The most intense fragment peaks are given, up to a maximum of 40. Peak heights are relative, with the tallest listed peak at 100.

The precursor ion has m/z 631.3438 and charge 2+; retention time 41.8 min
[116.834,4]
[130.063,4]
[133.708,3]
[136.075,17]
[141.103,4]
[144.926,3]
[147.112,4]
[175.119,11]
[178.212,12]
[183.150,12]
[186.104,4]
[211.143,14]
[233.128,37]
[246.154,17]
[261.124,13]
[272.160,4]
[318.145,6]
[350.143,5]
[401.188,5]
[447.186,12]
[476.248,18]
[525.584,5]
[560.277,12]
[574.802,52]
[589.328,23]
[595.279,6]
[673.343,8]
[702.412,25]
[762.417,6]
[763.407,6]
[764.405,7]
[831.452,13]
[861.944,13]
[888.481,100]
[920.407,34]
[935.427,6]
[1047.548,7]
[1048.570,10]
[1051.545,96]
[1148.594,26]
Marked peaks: {"y1": 175.119, "y2": 246.154, "y4": 476.248, "y5": 589.328, "y6": 702.412, "y7": 831.452, "y8": 888.481, "y9": 1051.545, "y10": 1148.594, "y10++": 574.802, "b2": 211.143, "b5": 560.277, "b6": 673.343, "a2": 183.150, "int. PY-CO": 233.128, "int. PY": 261.124, "int. PYG": 318.145, "int. PYGE": 447.186, "immonium Y": 136.075}
Putative peptide: IPYGELLTEAR (near certain)
Monoisotopic mass: 1260.6714 Da
Precursor mass error: +1.3 ppm
Intensity explained: 77%
Protein: Ferredoxin-dependent glutamate synthase (gltB, M9PRB3)
Position in protein: 447-457
Precursor neutral mass: 1260.673 Da

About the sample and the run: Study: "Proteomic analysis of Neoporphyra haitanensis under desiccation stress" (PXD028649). In terms of species, the sample is from Pyropia haitanensis. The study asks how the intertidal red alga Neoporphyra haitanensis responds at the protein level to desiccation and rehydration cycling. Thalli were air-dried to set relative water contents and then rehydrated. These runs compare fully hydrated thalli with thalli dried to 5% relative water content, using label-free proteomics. Sample details: material: thalli; treatment: desiccation to 5% relative water content. Proteins were subjected to digestion with trypsin. Run on Orbitrap Fusion Lumos, fragmented with HCD.